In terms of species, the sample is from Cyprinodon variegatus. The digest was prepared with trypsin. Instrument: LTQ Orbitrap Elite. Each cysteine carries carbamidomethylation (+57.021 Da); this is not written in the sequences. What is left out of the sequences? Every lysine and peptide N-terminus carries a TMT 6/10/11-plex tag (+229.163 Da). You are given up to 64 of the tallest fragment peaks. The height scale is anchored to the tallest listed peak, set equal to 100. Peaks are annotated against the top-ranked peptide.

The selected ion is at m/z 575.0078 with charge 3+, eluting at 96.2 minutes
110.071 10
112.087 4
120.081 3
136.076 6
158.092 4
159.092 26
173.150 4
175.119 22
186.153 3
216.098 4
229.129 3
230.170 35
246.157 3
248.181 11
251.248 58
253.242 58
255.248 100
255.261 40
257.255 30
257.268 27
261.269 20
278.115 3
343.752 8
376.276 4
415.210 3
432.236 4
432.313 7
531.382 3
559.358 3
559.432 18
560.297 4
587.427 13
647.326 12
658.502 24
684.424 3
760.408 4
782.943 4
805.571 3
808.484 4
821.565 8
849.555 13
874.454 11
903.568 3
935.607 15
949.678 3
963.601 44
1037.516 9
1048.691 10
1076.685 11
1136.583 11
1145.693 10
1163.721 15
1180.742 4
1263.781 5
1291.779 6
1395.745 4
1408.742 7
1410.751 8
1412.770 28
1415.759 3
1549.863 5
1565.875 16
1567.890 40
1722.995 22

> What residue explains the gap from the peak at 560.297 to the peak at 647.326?
That is a gap of 87.029, so it matches serine (S) (residue mass 87.032).

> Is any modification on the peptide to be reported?
Negative.

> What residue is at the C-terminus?
Arginine (R).

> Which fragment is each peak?
175.119: y1; 246.157: y2; 432.236: y3; 560.297: y4; 647.326: y5; 760.408: y6; 874.454: y7; 1037.516: y8; 1136.583: y9; 587.427: b1; 343.752: b2++; 849.555: b3; 963.601: b4; 1076.685: b5; 1163.721: b6; 1291.779: b7; 158.092: y1-NH3; 229.129: y2-NH3; 415.210: y3-NH3; 559.432: a1; 658.502: a2; 821.565: a3; 935.607: a4; 1048.691: a5; 1263.781: a7; 1722.995: p; 112.087: immonium R-NH3; 136.076: immonium Y; 159.092: immonium W; 230.170: cleaved tag

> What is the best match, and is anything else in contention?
{"KVYNISQWAR": "99%"}

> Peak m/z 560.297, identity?
Identity of m/z 560.297: y4 - the last 4 residues (QWAR), charge 1+.

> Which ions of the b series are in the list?
b1, b2, b3, b4, b5, b6 and b7.

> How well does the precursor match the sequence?
Error in ppm: +1.9 (calculated m/z 575.0067).